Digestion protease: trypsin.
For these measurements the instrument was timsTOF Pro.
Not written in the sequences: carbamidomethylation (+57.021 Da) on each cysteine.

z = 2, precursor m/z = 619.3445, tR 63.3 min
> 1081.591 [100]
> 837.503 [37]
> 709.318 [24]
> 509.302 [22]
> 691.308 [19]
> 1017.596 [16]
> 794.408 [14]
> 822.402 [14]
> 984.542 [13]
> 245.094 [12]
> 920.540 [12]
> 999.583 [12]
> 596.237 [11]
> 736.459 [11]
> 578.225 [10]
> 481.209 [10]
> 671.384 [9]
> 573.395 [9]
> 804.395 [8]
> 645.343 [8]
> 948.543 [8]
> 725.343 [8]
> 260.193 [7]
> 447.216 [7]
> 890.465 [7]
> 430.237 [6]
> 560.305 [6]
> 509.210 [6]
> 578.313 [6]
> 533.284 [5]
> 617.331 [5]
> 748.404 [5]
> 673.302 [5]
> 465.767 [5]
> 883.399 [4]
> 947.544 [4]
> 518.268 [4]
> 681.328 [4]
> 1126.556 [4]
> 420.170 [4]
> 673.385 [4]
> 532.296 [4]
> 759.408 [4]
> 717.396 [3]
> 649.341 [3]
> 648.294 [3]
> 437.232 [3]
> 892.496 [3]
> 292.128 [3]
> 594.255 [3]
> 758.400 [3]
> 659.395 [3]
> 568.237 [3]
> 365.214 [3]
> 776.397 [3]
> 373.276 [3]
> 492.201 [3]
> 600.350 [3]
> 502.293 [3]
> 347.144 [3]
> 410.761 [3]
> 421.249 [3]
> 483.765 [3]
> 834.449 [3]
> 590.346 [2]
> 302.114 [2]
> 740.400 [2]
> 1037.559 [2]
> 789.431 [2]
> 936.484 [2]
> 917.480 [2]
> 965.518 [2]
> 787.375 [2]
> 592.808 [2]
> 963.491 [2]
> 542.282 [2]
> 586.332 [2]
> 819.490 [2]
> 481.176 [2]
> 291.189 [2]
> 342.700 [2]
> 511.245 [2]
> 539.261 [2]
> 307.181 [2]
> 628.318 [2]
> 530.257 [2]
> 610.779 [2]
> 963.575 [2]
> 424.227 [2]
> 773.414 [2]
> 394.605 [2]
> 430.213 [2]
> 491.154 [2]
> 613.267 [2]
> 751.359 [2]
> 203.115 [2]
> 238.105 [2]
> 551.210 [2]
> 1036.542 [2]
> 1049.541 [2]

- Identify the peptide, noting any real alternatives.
  GVPM(ox)TYSLLLK - 99%

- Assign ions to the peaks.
    260.193 y2
  373.276 y3
  573.395 y5
  736.459 y6
  837.503 y7
  984.542 y8
  1081.591 y9
  819.490 y7-H2O
  920.540 y8-CH4SO
  483.765 y8-H2O++
  1017.596 y9-CH4SO
  532.296 y9-H2O++
  596.237 internal-PM(ox)TYS
  709.318 internal-PM(ox)TYSL

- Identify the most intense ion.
  m/z 1081.591 is due to y9, that is, the last 9 residues (PMTYSLLLK), charge 1+.

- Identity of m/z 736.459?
  The signal at m/z 736.459 corresponds to y6, namely the last 6 residues (YSLLLK), charge 1+.

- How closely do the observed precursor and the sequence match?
  Compared with the calculated m/z (619.3467), the error amounts to -3.5 ppm.